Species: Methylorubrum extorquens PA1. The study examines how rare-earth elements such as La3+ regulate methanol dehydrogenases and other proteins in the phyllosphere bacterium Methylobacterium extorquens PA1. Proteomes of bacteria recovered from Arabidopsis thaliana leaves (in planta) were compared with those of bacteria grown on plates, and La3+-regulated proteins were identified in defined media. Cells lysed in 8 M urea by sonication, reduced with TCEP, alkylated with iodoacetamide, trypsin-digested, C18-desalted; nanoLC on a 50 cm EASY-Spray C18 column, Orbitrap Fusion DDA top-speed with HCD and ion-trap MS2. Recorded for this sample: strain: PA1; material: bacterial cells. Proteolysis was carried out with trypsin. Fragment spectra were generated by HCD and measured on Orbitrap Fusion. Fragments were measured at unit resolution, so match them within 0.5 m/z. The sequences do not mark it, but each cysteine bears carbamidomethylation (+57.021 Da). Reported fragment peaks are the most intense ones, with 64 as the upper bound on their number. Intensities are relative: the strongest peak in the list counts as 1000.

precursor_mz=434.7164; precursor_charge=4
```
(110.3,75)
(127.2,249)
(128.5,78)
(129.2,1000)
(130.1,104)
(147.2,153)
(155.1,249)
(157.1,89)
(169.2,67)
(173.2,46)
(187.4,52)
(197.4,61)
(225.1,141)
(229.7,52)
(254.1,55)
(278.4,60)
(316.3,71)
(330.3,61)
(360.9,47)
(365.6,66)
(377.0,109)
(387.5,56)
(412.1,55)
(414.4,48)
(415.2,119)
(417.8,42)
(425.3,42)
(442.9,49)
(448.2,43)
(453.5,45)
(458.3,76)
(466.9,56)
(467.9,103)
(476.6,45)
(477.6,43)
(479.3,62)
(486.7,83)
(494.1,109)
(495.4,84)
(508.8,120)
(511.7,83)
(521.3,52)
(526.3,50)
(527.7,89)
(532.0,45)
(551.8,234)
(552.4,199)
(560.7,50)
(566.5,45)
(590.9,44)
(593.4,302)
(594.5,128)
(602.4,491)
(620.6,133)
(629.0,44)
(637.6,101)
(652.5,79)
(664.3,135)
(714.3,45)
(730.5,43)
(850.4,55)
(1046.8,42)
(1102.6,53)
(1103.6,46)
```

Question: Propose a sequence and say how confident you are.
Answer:
- GVGPVSHGSEVHTDVMK [0.99]

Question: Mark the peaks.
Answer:
129.2 a2+ or y1-H2O+
593.4 y5+
551.8 y10++
147.2 y1+
620.6 y11++
594.5 y5+ isotope
415.2 y7++
377.0 y3+
527.7 y15+++
157.1 b2+
110.3 immonium H
479.3 b6-H2O+
278.4 y2+
1102.6 y10+
1103.6 y10+ isotope
730.5 y6+

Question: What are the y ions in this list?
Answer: y1, y2, y3, y5, y6, y7, y10, y11 and y15.

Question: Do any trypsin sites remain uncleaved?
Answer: Count: 0.